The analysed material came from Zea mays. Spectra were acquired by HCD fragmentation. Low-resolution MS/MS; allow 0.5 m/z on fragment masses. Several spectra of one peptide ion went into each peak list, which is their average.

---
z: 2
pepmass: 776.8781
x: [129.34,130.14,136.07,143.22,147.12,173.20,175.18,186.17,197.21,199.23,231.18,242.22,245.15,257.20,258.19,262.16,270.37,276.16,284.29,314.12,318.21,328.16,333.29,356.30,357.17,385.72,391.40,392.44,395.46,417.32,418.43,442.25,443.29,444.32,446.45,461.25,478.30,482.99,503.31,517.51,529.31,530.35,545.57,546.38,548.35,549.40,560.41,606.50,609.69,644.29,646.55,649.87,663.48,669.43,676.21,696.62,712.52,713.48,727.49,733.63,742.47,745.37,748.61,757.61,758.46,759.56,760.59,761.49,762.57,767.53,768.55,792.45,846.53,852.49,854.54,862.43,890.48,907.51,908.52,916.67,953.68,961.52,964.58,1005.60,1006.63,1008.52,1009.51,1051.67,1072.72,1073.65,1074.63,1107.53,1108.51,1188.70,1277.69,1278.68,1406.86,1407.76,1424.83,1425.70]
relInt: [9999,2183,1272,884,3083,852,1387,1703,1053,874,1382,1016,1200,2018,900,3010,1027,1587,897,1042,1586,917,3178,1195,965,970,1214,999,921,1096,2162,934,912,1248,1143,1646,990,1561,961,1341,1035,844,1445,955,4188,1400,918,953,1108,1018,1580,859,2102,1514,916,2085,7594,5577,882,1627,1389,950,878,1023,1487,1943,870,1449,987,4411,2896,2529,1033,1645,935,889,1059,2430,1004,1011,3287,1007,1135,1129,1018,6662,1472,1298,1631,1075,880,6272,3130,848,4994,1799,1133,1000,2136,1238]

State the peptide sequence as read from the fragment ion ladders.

The precursor at m/z 776.8781, charge 2+, has a neutral mass of 1551.742 Da.

The y ions, taken from the C-terminus, build up from water plus a proton (19.018):
y1 147.12: +128.10 = K/Q
y2 262.16: +115.04 = D
y4 461.25: +199.09 = a mass that would fit A + K/Q
y5 548.35: +87.10 = S
y6 663.48: +115.13 = D
y7 792.45: +128.97 = E
y8 907.51: +115.06 = D
y9 1008.52: +101.01 = T
y10 1107.53: +99.01 = V
y12 1277.69: +170.16 = a mass that would fit A + V, or G + L/I
y13 1424.83: +147.14 = F
Delta (MH+ - last y): 127.92 = K/Q

Starting from a proton (1.007), the b series reads from the N-terminus:
b2 276.16: +275.15 = a mass that would fit F + K/Q, or K/Q + M(+15.99)
b4 446.45: +170.29 = a mass that would fit A + V, or G + L/I
b6 646.55: +200.10 = a mass that would fit A + E, or C + P, or L/I + S, or T + V
b7 761.49: +114.94 = D
b8 890.48: +128.99 = E
b9 1005.60: +115.12 = D

Result: (K/Q)F<170.29>VTDEDS<199.09>D(K/Q), incomplete where a mass is shown.

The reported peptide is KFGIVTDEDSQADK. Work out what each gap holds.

170.29 Da is GI, whose residues add up to 170.106.
199.09 Da is QA, whose residues add up to 199.096.
Calculated mass 1551.742 Da; observed 1551.742 Da.

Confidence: confident, 99%
Marked peaks:
  129.34 y1-H2O
  147.12 y1
  262.16 y2
  276.16 b2
  333.29 y3 or b3
  418.43 a4
  444.32 y4-NH3
  446.45 b4
  461.25 y4
  517.51 a5
  545.57 b5 or y10-H2O++
  548.35 y5
  549.40 y5 13C
  646.55 b6
  663.48 y6
  761.49 b7
  767.53 parent-H2O++
  792.45 y7
  890.48 b8
  907.51 y8
  908.52 y8 13C
  1005.60 b9
  1008.52 y9
  1009.51 y9 13C
  1107.53 y10
  1108.51 y10 13C
  1277.69 y12
  1278.68 y12 13C
  1424.83 y13
  1425.70 y13 13C